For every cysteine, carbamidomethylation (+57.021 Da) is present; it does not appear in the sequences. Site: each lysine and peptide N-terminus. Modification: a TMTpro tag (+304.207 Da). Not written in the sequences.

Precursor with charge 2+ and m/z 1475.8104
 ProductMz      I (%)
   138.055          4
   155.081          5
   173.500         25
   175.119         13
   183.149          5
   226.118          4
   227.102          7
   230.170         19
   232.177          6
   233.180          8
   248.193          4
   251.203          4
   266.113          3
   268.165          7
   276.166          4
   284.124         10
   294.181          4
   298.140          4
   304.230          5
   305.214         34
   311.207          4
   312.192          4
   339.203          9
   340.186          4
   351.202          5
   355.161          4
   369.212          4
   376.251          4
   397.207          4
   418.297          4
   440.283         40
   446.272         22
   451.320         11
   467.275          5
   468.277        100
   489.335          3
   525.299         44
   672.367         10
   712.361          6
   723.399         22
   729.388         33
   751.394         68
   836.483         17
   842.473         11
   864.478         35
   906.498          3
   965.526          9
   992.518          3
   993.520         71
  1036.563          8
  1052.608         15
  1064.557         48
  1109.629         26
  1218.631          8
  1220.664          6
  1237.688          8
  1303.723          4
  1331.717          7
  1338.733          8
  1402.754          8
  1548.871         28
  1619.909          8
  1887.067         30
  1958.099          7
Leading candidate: YGPEIEAPGLAPLTQGPLLGPEAVTR
Match confidence: 99%
Mods: only the fixed ones
Chemical formula: C128[13C]7H217N31[15N]2O40
Calculated monoisotopic mass: 2949.6136 Da
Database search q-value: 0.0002
From protein: Extracellular leucine-rich repeat and fibronectin type III domain containing 1 (Elfn1, D3ZZ44)
Location: 470-495
Organism: Rattus norvegicus
Order not fixed by the main ion series: P3-E4, P8-G9, P12-L13, P17-L18, P21-E22, A23-V24
Ions assigned:
- int GP, 155.081
- y(1), 175.119
- int APG, 226.118
- int PE, 227.102
- int GPE-H2O, 266.113
- int PGL, 268.165
- y(2), 276.166
- int GPE, 284.124
- int PLT-H2O, 294.181
- int EAP, 298.140
- tag ion, 305.214
- int PLT, 312.192
- int APGL, 339.203
- int PEI, 340.186
- int EAPG, 355.161
- int GPEI, 397.207
- a(1), 440.283
- y(4), 446.272
- b(1), 468.277
- b(2), 525.299
- y(6), 672.367
- y(7)-NH3, 712.361
- a(4), 723.399
- y(7), 729.388
- b(4), 751.394
- a(5), 836.483
- y(8), 842.473
- b(5), 864.478
- a(6), 965.526
- b(6), 993.520
- a(7), 1036.563
- y(10), 1052.608
- b(7), 1064.557
- y(11), 1109.629
- b(9), 1218.631
- y(12)-NH3, 1220.664
- y(12), 1237.688
- a(10), 1303.723
- b(10), 1331.717
- y(13), 1338.733
- b(11), 1402.754
- y(15), 1548.871
- y(16), 1619.909
- y(19), 1887.067
- y(20), 1958.099

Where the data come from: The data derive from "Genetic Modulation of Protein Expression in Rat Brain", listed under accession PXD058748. Material from Rattus norvegicus was analysed. Protease used: trypsin. Fragmentation: HCD; instrument: Orbitrap Fusion.